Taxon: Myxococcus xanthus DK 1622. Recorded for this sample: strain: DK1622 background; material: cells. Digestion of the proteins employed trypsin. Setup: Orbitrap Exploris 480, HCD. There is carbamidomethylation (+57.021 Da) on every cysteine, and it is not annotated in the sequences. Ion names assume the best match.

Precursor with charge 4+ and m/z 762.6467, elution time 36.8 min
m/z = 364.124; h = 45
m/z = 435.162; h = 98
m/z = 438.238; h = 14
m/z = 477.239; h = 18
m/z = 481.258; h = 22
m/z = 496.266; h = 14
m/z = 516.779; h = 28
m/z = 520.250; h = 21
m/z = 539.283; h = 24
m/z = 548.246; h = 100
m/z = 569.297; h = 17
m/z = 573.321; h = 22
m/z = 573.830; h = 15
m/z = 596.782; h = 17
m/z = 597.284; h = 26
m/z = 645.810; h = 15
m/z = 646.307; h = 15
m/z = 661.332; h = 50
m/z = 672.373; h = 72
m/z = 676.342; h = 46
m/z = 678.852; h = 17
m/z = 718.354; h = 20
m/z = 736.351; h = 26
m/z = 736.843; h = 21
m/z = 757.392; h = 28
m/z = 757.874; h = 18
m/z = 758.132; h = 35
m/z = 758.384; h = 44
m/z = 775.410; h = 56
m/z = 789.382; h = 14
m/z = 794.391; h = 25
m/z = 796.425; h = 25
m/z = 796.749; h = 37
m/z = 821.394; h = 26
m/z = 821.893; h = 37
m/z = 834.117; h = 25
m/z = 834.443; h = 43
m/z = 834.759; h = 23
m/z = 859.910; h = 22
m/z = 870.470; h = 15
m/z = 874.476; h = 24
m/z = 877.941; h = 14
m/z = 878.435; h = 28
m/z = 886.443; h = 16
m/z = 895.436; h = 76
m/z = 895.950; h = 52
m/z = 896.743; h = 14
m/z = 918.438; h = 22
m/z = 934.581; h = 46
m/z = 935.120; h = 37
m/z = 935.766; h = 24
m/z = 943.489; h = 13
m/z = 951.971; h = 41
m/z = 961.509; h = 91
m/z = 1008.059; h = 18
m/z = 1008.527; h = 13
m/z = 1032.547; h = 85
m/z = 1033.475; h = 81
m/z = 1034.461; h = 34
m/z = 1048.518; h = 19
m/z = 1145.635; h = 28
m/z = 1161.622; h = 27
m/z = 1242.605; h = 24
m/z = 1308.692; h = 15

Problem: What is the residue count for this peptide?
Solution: Residues: 28.

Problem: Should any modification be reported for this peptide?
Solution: Yes, it carries cyclisation to pyroglutamate on the N-terminus.

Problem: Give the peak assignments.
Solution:
438.238: y3
539.283: y4
676.342: y5
775.410: y6
874.476: y7
961.509: y8
481.258: y8^2+
1032.547: y9
516.779: y9^2+
1145.635: y10
573.321: y10^2+
1008.059: y18^2+
672.373: y18^3+
796.425: y22^3+
834.117: y23^3+
364.124: b3
435.162: b4
548.246: b5
661.332: b6
718.354: b7
789.382: b8
918.438: b9
1033.475: b10
794.391: b15^2+
859.910: b16^2+
895.436: b17^2+
597.284: b17^3+
951.971: b18^2+
1008.527: b19^2+
758.384: b22^3+
757.392: y6-H2O
943.489: y8-H2O
520.250: a5
758.132: precursor-H2O^4+

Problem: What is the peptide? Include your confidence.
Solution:
1. (-17.03)-QHDALLGAEDPKLSEMALLASVVHTYQK (very strong)

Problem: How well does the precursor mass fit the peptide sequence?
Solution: Since the calculated m/z is 762.6431, the error works out to +4.7 ppm.

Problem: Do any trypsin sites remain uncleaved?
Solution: 1, C-terminal to K12.

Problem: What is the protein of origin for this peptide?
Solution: Propionyl-CoA carboxylase, alpha subunit (pccA, Q1DDA2), residues 445 to 472.

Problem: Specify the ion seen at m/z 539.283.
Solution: m/z 539.283 is y4: the last 4 residues (TYQK), charge 1+.